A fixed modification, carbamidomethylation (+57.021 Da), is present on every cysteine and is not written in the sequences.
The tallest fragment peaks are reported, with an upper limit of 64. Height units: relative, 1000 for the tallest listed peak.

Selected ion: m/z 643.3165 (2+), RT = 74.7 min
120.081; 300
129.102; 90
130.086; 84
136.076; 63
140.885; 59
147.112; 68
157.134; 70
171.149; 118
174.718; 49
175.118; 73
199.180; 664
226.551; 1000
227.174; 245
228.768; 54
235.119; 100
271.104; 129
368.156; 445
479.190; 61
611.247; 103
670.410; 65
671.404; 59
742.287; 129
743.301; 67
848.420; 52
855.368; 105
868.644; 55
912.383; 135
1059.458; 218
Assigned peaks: 271.104: y2 +HD, 368.156: y3 +P, 611.247: y5 +NE, 742.287: y6 +M, 855.368: y7 +L, 912.383: y8 +G, 1059.458: y9 +F, 227.174: b2 +II, 479.190: y4-H2O, 199.180: a2, 235.119: internal-PH, 120.081: imm. F
Suggested sequence: IIFGLMNEPHD (confidence 70%); or IIFGIMNEPHD (confidence 25%)
Mass alone cannot separate the I and L versions.
Neutral mass: 1284.618 Da

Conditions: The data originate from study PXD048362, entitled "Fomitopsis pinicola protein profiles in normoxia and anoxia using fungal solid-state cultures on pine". Species sampled: Fomitopsis pinicola. Peptides were produced with trypsin as the protease. Note that the instrument was Orbitrap Exploris 480.